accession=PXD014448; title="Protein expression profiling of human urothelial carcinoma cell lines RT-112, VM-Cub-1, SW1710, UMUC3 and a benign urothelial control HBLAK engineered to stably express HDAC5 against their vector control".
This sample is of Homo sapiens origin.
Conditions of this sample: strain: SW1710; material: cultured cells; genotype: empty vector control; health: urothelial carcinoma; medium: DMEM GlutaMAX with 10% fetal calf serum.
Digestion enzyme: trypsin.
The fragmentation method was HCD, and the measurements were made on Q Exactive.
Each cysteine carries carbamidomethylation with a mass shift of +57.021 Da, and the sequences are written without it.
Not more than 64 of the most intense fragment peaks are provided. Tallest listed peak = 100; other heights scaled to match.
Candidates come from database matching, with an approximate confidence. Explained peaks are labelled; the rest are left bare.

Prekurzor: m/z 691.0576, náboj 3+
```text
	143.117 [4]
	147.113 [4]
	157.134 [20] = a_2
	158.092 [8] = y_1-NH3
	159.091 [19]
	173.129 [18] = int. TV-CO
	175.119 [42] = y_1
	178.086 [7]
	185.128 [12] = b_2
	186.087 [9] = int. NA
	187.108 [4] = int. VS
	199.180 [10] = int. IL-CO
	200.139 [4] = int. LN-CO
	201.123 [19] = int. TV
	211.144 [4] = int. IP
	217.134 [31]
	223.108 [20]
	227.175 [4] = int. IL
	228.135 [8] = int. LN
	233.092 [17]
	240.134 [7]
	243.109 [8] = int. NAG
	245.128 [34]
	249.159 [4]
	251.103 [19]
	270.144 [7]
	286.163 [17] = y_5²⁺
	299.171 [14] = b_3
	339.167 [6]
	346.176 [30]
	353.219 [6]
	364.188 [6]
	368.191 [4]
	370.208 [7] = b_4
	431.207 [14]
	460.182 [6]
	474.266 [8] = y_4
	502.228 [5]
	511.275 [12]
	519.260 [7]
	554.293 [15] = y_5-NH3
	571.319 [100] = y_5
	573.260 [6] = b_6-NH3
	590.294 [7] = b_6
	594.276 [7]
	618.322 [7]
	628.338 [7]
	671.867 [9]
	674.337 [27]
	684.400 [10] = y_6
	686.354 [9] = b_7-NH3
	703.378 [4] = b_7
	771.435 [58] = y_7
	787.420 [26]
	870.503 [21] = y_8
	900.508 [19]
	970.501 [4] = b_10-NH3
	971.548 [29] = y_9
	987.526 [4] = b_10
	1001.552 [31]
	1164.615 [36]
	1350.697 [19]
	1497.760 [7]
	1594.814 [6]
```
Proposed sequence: ALNAGYILNGLTVSIPGLER (prob. 99%)
PTMs: none | Theoretical neutral mass: 2070.1473 Da | Precursor error: +1.8 ppm | Backbone bonds with an ion: 13 of 19 | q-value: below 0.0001